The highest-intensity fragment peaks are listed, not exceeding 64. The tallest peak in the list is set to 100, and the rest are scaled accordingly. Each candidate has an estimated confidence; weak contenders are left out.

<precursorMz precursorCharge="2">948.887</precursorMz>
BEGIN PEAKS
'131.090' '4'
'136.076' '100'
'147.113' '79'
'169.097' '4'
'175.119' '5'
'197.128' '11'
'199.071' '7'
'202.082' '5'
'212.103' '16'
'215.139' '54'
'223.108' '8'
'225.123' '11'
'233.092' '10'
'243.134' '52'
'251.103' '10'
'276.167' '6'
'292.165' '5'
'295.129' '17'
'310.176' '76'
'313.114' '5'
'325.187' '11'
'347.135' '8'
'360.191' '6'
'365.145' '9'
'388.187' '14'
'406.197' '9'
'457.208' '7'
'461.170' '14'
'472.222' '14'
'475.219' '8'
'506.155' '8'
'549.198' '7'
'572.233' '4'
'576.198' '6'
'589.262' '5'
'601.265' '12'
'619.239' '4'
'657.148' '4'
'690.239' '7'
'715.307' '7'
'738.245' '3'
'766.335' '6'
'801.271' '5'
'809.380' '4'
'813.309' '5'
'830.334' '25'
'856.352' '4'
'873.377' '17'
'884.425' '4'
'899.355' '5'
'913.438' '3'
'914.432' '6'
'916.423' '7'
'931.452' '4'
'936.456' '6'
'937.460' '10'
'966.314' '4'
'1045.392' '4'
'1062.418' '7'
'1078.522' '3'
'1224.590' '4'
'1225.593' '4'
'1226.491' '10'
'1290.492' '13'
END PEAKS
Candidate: ELYSNPNLM[Oxidation]ENDC[Trioxidation]YK, probability 90%
Modifications: oxidation on M9 and trioxidation on C13
Chemical formula: C78H117N19O32S2
Intensity explained: 74%
Backbone bonds with an ion: 9 of 14
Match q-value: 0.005
From protein: Glucose-6-phosphate isomerase (pgi, A3DBX9)
Position in protein: 238-252
Taxon: Acetivibrio thermocellus
Marked peaks:
  136.076 Imm-Y
  147.113 y1
  310.176 y2
  215.139 a2
  243.134 b2
  212.103 internal NP
  388.187 b3-H2O
  472.222 internal PNLM[Oxidation]
  461.170 y3
  1290.492 y10
  601.265 internal PNLM[Oxidation]E
  325.187 internal PNL
  225.123 b2-H2O
  251.103 internal YS
  1226.491 y10-CH4SO
  233.092 internal YS-H2O
  365.145 internal YSN
  406.197 b3
  347.135 internal YSN-H2O
  223.108 internal YS-CO
  475.219 b4-H2O
  506.155 internal M[Oxidation]END
  715.307 internal PNLM[Oxidation]EN
  690.239 y5
  576.198 y4
  914.432 b8-NH3
  589.262 b5-H2O
  202.082 internal SN
  801.271 y6-H2O
  292.165 y2-H2O
  966.314 y7
  931.452 b8
  913.438 b8-H2O

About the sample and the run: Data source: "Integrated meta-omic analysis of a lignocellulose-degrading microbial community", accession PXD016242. The sample: organism: SEM1b microbial consortium (Ruminiclostridium thermocellum, Coprothermobacter proteolyticus, Methanothermobacter thermautotrophicus and others); material: cells from culture; medium: spruce cellulose medium; time: 23 h. Proteins were cut into peptides with trypsin. Acquisition: HCD on Q Exactive.